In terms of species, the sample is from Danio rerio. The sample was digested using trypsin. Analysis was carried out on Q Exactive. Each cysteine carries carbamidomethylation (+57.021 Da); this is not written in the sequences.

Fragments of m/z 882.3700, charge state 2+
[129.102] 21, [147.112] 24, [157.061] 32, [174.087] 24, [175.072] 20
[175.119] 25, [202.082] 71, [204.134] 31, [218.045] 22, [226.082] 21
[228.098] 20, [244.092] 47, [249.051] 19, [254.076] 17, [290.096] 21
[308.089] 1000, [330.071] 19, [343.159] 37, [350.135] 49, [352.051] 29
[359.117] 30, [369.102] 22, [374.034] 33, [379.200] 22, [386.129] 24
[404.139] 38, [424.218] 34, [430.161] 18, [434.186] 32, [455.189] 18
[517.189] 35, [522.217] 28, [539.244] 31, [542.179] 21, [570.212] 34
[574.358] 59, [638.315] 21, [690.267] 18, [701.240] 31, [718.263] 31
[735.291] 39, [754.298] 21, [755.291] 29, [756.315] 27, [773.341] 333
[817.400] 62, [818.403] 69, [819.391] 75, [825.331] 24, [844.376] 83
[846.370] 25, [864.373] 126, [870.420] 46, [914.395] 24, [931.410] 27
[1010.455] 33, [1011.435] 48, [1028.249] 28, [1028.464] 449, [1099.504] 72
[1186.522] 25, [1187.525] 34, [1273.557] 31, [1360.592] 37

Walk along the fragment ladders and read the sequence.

Precursor m/z = 882.3700, charge = 2+, neutral mass = 1762.725 Da.

Reading the y ions from the C-terminus, with water plus a proton (19.018) as the start:
y1 147.112: +128.094 = K
y2 204.134: +57.022 = G
y4 434.186: +230.052 = tentatively D + D
y? 773.341: +339.155 = unidentified residues
y? 844.376: +71.035 = A
y? 931.410: +87.034 = S
y? 1028.464: +97.054 = P
y? 1099.504: +71.040 = A
y? 1186.522: +87.018 = S
y? 1273.557: +87.035 = S
y? 1360.592: +87.035 = S
Last y ion to whole peptide (MH+): 403.14 = unidentified residues

The b-ion series, read from the N-terminus, with a start of 1.007 (one proton):
b2 202.082: +201.075 = possibly N + S
b4 404.139: +202.057 = possibly D + S

Result: (201.075 Da)(202.057 Da)SSSAPSA(339.155 Da)(230.052 Da)GK, incomplete where a mass is shown.

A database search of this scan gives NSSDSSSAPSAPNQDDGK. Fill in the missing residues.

Gap 201.075 -> NS (201.075)
Gap 202.057 -> SD (202.059)
Gap 339.155 -> PNQ (339.154)
Gap 230.052 -> DD (230.054)
Peptide mass: 1762.724 Da (calculated).

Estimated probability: 99%
Annotation: 129.102 (y1-H2O); 147.112 (y1); 174.087 (a2); 202.082 (b2); 204.134 (y2); 290.096 (internal-SSD); 343.159 (internal-SSAP); 359.117 (internal-QDD); 386.129 (b4-H2O); 404.139 (b4); 434.186 (y4); 455.189 (internal-PNQD); 570.212 (internal-PNQDD); 718.263 (b8-H2O); 756.315 (y7-NH3); 773.341 (y7); 844.376 (y8); 914.395 (y9-NH3); 931.410 (y9); 1010.455 (y10-H2O); 1011.435 (y10-NH3); 1028.464 (y10); 1099.504 (y11); 1186.522 (y12); 1187.525 (y12 iso1); 1273.557 (y13); 1360.592 (y14)